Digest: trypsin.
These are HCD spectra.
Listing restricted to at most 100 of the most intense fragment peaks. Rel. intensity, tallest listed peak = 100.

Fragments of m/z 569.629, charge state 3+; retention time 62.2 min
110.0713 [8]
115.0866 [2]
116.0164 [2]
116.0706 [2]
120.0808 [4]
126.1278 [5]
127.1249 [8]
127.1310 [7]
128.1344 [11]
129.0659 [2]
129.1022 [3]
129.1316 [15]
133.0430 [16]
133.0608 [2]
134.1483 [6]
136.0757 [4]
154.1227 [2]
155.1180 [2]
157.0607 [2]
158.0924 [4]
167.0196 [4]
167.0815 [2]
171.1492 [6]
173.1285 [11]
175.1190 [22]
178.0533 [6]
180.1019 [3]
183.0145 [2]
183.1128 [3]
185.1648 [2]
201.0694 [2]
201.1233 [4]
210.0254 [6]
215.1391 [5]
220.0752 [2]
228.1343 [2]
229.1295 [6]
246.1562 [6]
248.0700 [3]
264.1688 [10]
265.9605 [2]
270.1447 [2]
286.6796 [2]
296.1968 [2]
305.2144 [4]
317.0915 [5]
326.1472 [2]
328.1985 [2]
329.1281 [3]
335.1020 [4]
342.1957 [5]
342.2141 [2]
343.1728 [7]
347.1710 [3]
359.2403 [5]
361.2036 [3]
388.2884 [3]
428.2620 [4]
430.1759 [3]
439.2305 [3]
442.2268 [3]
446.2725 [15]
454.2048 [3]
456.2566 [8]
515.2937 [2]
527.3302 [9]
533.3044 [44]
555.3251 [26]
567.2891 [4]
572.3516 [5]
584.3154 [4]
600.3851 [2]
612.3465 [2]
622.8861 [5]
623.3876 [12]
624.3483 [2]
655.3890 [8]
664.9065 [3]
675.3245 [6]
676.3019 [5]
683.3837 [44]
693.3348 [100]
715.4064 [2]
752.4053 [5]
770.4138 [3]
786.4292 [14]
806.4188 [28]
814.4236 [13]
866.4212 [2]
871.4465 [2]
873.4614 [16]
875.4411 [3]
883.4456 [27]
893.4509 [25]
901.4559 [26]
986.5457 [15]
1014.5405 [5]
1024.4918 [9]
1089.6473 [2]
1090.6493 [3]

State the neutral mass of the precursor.
Result 1705.865 Da; calc: (m/z − 1.00728) × 3.

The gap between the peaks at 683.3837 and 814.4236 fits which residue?
The observed gap, 131.0399, agrees with the residue mass of methionine (M), 131.0405.

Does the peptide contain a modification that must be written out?
Yes, the following: carbamidomethylation on C10.

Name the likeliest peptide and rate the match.
ADRLVQMSIC[Carbamidomethyl]SSLAR
Confidence: almost certain
Alternative assignments: none in contention

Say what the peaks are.
C(cam) immonium (133.04) | y1-NH3 (158.09) | internal-SI-CO (173.13) | y1 (175.12) | internal-SI-H2O (183.11) | internal-SI (201.12) | internal-C[Carbamidomethyl]S-CO (220.08) | internal-VQ (228.13) | y2-NH3 (229.13) | y2 (246.16) | internal-C[Carbamidomethyl]S (248.07) | internal-C[Carbamidomethyl]SS-H2O (317.09) | b3-NH3 (326.15) | internal-C[Carbamidomethyl]SS (335.10) | b6^2+ (342.20) | y3-NH3 (342.21) | b3 (343.17) | y6^2+ (347.17) | y3 (359.24) | y4-H2O (428.26) | b4-NH3 (439.23) | b8-H2O^2+ (442.23) | y4 (446.27) | b4 (456.26) | y5-H2O (515.29) | a5 (527.33) | y5 (533.30) | b5 (555.33) | a6 (655.39) | y6-H2O (675.32) | y6-NH3 (676.30) | b6 (683.38) | y6 (693.33) | a7 (786.43) | y7 (806.42) | b7 (814.42) | a8 (873.46) | y8-H2O (875.44) | b8-H2O (883.45) | y8 (893.45) | b8 (901.46) | a9 (986.55) | b9 (1014.54) | y9 (1024.49)